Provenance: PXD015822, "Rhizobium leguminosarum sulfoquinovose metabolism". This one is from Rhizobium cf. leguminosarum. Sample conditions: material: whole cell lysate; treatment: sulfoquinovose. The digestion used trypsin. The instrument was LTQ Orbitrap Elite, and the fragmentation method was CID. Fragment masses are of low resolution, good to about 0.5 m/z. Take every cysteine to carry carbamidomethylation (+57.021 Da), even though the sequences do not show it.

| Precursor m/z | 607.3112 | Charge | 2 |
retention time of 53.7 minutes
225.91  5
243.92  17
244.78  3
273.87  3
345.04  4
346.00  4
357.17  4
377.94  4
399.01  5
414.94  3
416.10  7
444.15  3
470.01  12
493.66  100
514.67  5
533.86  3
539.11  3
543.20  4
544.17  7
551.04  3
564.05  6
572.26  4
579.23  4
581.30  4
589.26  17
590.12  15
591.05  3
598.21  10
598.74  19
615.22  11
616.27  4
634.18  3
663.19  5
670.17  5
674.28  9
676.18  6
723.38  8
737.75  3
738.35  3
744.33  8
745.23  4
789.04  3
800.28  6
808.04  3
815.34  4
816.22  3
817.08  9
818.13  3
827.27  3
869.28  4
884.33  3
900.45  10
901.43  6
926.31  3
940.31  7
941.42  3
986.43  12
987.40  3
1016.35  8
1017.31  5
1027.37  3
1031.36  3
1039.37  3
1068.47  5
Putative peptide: [Gln->pyro-Glu]-QSSLAEAQAGLR
Confidence: 99%
Modifications: cyclisation to pyroglutamate on the N-terminus
Elemental formula: C50H84N16O19
Monoisotopic mass: 1212.6099 Da
Order taken from the database: Q1-L4
Peak annotations: 345.04 is y3; 416.10 is y4; 544.17 is y5; 615.22 is y6; 744.33 is y7; 815.34 is y8; 399.01 is b4; 470.01 is b5; 670.17 is b7; 869.28 is b9; 926.31 is b10; 1039.37 is b11; 616.27 is y6 13C; 745.23 is y7 13C; 816.22 is y8 13C